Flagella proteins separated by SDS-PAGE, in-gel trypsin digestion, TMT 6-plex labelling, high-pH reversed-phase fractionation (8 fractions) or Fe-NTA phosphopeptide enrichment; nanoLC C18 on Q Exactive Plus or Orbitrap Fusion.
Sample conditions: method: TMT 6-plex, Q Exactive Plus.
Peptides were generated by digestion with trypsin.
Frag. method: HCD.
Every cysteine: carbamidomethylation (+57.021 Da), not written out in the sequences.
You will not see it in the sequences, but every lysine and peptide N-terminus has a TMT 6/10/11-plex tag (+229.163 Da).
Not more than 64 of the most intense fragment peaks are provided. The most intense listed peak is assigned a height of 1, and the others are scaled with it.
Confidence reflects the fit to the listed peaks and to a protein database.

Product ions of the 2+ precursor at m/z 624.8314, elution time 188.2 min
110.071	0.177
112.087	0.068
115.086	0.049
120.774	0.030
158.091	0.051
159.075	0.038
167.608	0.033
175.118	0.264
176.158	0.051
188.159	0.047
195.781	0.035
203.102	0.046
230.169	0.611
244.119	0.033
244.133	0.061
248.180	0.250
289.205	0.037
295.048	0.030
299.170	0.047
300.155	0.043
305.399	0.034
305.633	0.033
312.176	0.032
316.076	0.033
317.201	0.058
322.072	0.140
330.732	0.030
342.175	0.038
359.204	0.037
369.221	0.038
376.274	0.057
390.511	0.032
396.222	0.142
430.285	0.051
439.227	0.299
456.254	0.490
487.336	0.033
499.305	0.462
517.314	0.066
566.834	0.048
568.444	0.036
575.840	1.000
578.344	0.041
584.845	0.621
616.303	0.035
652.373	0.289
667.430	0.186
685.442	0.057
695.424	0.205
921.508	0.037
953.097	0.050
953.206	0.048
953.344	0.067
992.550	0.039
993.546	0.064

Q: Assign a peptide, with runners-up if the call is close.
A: SLS[Phospho]PVPPSR [99%]

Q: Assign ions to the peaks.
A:
575.840  p-H3PO4²⁺
230.169  intact tag
456.254  y4
499.305  b3-H3PO4
439.227  y4-NH3
652.373  y6
175.118  y1
695.424  b5-H3PO4
112.087  imm. R-NH3
317.201  b1
158.091  y1-NH3
430.285  b2
342.175  y3-NH3
359.204  y3
289.205  a1

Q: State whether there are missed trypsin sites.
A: It has none.

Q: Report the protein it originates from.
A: SAM domain-containing protein (CHLRE_12g535800v5, A0A2K3D549), residues 1342 to 1350.

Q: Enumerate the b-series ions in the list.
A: b1 and b2.

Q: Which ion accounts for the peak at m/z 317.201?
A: Identity of m/z 317.201: b1 - the first residue (S), charge 1+.